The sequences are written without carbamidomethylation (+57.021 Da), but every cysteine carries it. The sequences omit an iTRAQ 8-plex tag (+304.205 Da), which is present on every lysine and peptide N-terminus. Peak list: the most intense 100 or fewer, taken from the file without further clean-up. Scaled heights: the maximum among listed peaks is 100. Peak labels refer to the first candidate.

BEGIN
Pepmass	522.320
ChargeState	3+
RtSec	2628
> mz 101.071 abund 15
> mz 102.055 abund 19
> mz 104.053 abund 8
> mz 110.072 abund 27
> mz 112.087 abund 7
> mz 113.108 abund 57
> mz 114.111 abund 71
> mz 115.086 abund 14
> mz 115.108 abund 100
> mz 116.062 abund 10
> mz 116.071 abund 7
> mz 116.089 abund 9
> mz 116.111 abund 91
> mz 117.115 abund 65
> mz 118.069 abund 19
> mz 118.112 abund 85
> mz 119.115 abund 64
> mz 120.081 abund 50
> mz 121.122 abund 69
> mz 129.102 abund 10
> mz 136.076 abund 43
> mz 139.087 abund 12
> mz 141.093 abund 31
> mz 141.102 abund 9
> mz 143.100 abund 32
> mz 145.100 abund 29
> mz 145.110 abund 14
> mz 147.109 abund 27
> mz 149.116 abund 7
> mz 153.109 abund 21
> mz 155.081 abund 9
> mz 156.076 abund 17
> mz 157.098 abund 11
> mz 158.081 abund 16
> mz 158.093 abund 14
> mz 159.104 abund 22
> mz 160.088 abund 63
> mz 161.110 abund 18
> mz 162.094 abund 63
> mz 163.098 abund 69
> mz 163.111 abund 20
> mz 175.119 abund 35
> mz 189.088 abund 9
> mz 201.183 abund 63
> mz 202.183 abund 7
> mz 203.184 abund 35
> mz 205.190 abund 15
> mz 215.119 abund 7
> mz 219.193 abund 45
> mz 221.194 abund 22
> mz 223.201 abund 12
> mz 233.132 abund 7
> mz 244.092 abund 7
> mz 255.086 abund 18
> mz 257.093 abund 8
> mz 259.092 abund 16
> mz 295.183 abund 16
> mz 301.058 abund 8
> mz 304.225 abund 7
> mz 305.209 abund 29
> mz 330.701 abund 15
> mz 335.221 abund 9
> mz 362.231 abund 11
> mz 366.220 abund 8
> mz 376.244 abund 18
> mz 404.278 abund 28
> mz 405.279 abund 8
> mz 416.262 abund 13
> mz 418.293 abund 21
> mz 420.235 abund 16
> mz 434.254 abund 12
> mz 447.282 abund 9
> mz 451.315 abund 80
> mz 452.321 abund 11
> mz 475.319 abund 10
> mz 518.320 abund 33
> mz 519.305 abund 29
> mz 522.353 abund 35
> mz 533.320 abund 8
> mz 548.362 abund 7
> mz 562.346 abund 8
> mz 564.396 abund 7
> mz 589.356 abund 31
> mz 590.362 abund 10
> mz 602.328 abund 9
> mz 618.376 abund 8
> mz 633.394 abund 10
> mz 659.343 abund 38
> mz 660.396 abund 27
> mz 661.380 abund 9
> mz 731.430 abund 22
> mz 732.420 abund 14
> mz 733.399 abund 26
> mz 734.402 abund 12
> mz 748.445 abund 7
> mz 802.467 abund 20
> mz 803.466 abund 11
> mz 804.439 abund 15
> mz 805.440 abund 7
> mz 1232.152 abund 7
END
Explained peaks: reporter ion = 115.108, reporter ion = 116.111, reporter ion = 118.112, y_1 = 451.315, reporter ion = 114.111, reporter ion = 121.122, reporter ion = 117.115, reporter ion = 119.115, reporter ion = 113.108, b_3 = 518.320, b_4 = 589.356, tag ion = 305.209, b_5 = 660.396, b_6 = 731.430, b_7 = 802.467, b_1 = 376.244, Imm-Q = 101.071, y_1 isotope = 452.321, b_7 isotope = 803.466, b_4 isotope = 590.362, b_2 = 447.282
Top candidate: AAAAAAALQAK, 0.90
Modifications: only the fixed ones
Formula: C55[13C]14H121N19[15N]2O19
Cleavages seen: 8 of 10
Protein: Large ribosomal subunit protein uL4 (RPL4, P36578)
Protein's organism: Homo sapiens
Observed mass: 1563.938 Da

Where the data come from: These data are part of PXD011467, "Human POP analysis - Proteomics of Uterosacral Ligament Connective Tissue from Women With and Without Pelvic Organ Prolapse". The sample analysed here came from Homo sapiens. Sample details: material: uterosacral ligament connective tissue. Digestion of the proteins employed trypsin. Acquisition instrument: Q Exactive.